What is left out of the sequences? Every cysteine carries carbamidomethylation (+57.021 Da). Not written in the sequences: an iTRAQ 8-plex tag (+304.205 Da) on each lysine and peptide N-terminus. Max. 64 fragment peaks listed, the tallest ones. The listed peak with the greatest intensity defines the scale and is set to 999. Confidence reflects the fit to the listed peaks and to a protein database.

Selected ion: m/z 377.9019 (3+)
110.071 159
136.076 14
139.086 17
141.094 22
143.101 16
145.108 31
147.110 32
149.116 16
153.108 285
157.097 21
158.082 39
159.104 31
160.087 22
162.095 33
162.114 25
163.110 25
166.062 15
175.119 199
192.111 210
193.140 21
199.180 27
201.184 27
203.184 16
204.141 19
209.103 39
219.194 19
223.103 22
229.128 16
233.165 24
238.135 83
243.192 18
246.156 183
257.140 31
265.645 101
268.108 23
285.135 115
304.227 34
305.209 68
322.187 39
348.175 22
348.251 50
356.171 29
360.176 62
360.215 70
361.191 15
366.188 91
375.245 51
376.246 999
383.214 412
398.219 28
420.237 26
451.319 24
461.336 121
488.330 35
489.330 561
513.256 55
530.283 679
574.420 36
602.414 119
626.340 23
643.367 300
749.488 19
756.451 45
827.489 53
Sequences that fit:
  ALLFHAR (secure)
Modified residues: only the fixed ones
Elemental formula: C46[13C]7H86N15[15N]O11
Calculated mass: 1130.6867 Da
Neutral mass: 1130.684 Da
Stretches of unproven order: none
Assignments: 110.071 is immonium H | 175.119 is y1+ | 192.111 is y3++ | 209.103 is HA internal | 229.128 is y2-NH3+ | 246.156 is y2+ | 257.140 is FH-CO internal | 265.645 is y4++ | 285.135 is FH internal | 322.187 is y5++ | 348.251 is a1+ | 356.171 is FHA internal | 366.188 is y3-NH3+ | 376.246 is b1+ | 383.214 is y3+ | 398.219 is LFH internal | 461.336 is a2+ | 489.330 is b2+ | 513.256 is y4-NH3+ | 530.283 is y4+ | 574.420 is a3+ | 602.414 is b3+ | 626.340 is y5-NH3+ | 643.367 is y5+ | 749.488 is b4+ | 756.451 is y6+

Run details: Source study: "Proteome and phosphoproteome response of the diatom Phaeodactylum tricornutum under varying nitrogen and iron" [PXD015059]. Biological source: Phaeodactylum tricornutum. Proteolysis was carried out with trypsin. Instrument = LTQ Orbitrap Velos.